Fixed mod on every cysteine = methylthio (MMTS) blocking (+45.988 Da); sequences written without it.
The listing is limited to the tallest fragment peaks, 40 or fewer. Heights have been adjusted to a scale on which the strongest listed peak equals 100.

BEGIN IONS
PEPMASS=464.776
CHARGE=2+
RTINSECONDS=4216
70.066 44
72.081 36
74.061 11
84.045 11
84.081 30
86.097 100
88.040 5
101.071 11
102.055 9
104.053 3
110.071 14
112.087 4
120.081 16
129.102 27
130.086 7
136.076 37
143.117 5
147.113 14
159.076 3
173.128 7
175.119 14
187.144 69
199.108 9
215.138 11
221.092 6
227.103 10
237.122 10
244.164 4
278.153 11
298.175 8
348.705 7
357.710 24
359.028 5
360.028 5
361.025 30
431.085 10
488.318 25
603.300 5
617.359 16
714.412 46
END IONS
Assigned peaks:
175.12 y1+ +R
488.32 y4+ +TIV
617.36 y5+ +E
714.41 y6+ +P
357.71 y6++
215.14 b2+ +TI
348.71 y6-H2O++
74.06 a1+
187.14 a2+
199.11 internal-PE-CO
227.10 internal-PE
70.07 P immonium
72.08 V immonium
84.05 E-H2O immonium
86.10 L/I immonium
102.06 E immonium
112.09 R-NH3 immonium
Leading candidate: TIPETIVR 0.98
PTMs: none
Theoretical neutral mass: 927.5389 Da
Cleavages seen: 4 of 7
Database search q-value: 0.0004
Organism: Saccharomyces cerevisiae
Measured neutral mass: 927.537 Da

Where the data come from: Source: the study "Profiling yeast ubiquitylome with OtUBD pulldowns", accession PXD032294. Sample from Saccharomyces cerevisiae. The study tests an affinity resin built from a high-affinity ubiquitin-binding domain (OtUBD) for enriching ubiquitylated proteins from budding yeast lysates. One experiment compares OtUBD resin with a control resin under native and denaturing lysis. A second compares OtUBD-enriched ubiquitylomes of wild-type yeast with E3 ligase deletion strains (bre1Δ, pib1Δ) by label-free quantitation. Sample details: material: whole cell lysate, affinity pulldown eluate; medium: YPD; time: mid-exponential phase. Digestion: trypsin. The instrument was Q Exactive.